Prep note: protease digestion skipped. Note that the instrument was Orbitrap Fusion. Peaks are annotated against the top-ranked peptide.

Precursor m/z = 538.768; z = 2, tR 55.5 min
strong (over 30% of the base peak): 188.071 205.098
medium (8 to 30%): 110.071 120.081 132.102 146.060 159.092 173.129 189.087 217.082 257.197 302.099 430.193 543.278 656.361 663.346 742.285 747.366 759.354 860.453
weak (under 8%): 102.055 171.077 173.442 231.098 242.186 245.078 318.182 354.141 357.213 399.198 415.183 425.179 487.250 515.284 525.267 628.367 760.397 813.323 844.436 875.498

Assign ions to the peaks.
{"y1+": 205.10, "y2+": 318.18, "y6+": 747.37, "y7+": 860.45, "b2+": 217.08, "b7+": 759.35, "a2+": 189.09, "int DGE": 302.10, "int LKD": 357.21, "int DGEL": 415.18, "int KDGE": 430.19, "Imm-E": 102.06, "Imm-W": 159.09}

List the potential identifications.
SELKDGELW
Est. probability: 99%
Other contenders: -